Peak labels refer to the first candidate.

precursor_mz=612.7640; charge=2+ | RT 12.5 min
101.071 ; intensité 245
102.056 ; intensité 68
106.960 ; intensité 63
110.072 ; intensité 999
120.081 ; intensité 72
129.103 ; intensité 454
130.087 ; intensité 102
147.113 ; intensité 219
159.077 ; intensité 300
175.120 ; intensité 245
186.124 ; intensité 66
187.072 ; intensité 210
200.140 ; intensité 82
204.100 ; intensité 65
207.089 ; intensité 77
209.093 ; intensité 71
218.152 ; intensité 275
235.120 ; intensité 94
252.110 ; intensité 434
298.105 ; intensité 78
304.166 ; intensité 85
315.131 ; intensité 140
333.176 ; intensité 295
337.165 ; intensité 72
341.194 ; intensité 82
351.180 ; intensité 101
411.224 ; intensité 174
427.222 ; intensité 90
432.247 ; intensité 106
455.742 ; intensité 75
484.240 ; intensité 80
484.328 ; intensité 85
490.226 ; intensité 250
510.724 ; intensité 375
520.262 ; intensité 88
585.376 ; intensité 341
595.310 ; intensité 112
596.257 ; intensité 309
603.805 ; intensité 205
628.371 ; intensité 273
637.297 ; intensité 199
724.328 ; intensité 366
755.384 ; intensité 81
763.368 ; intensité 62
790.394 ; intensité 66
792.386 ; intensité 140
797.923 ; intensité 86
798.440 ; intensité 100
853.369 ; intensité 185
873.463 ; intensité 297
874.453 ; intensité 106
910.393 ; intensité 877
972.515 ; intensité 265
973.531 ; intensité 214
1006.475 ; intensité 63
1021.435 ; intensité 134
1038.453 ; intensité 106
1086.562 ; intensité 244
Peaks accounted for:
imm. Q 101.071
imm. E 102.056
imm. F 120.081
a2+ 159.077
y1+ 175.120
b2+ 187.072
b3-NH3+ 298.105
y2+ 304.166
b3+ 315.131
y4+ 490.226
y9-H2O++ 510.724
y5+ 637.297
y6+ 724.328
y7+ 853.369
y8+ 910.393
y9-NH3+ 1021.435
y9+ 1038.453
ID: DAQGESFGEER, 99%
Mods: none | Precursor mass error: +6.5 ppm | Share of listed intensity explained: 35% | Cleavages seen: 8 of 10 | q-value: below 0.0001
Likely co-fragmented peptide: HNVGGMPVVDAK/2 at m/z 612.32, with y1+ 147.113, y2+ 218.152, b2+ 252.110, y3+ 333.176, b3+ 351.180, y4+ 432.247, y6+ 628.371, b8+ 792.386, b10+ 1006.475, y11+ 1086.562

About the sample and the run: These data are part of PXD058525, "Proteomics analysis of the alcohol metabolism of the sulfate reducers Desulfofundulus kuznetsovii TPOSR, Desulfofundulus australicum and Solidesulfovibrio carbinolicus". Recorded for this sample: material: cells; genotype: wild type; treatment: electron donor: ethanol; dose: 20 mM; medium: sulfate basal medium with cobalt and vitamin B12; time: mid-exponential phase. Cleaved with trypsin. These are HCD spectra acquired on Orbitrap Exploris 480.